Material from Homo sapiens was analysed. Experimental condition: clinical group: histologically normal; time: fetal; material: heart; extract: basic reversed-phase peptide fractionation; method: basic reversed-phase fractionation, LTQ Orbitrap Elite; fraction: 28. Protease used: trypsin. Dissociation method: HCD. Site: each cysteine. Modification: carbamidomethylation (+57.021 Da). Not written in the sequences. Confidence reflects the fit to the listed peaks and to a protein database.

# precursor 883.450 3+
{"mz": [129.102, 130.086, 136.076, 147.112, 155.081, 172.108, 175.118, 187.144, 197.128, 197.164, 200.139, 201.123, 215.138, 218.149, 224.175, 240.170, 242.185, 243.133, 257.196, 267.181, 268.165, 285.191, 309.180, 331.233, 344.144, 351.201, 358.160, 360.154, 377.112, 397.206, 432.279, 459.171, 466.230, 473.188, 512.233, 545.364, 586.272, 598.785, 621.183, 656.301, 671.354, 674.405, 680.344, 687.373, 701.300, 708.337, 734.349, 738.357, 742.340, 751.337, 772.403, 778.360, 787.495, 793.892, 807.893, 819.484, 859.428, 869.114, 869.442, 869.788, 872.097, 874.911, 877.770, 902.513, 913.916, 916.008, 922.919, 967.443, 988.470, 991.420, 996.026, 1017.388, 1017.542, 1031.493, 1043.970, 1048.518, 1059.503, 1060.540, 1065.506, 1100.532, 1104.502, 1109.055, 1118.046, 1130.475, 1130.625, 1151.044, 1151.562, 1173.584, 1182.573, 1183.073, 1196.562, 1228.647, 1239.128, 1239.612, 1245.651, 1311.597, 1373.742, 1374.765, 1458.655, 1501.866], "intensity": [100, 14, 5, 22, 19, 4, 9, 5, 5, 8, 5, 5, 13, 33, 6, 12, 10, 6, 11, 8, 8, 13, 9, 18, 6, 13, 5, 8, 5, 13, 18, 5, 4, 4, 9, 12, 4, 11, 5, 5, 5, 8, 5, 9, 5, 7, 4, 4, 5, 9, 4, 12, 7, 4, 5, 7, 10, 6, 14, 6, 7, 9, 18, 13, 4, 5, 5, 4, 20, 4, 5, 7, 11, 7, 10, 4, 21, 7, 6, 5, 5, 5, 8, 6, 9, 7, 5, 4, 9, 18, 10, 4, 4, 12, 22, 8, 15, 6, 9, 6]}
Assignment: (carb)-KLEDECSELKKDIDDLELTLAK
Probability: 0.99
Bonds covered: 18 of 21 | Observed mass: 2647.328 Da
Labelled peaks:
| m/z | ion |
|---|---|
| 129.10 | y1-H2O |
| 130.09 | y1-NH3 |
| 147.11 | y1 |
| 172.11 | b1 |
| 187.14 | LT-CO internal |
| 197.13 | LT-H2O internal |
| 200.14 | y2-H2O |
| 201.12 | y2-NH3 |
| 215.14 | LT internal |
| 218.15 | y2 |
| 242.19 | LK internal |
| 243.13 | LE internal |
| 257.20 | a2 |
| 267.18 | b2-H2O |
| 268.17 | b2-NH3 |
| 285.19 | b2 |
| 331.23 | y3 |
| 344.14 | DID internal |
| 358.16 | LED internal |
| 377.11 | ECS internal |
| 397.21 | b3-NH3 |
| 432.28 | y4 |
| 459.17 | DIDD internal |
| 473.19 | DDLE internal |
| 512.23 | b4-NH3 |
| 545.36 | y5 |
| 674.41 | y6 |
| 687.37 | y12^2 |
| 751.34 | b12-NH3^2 |
| 787.50 | y7 |
| 807.89 | b13-NH3^2 |
| 877.77 | precursor-NH3^3 |
| 902.51 | y8 |
| 916.01 | y16^2 |
| 922.92 | b15-NH3^2 |
| 996.03 | y17^2 |
| 1017.39 | b8-NH3 |
| 1017.54 | y9 |
| 1043.97 | b17-NH3^2 |
| 1060.54 | y18^2 |
| 1118.05 | y19^2 |
| 1130.63 | y10 |
| 1151.04 | b19-NH3^2 |
| 1182.57 | y20^2 |
| 1183.07 | y20^2 M+1 |
| 1245.65 | y11 |
| 1373.74 | y12 |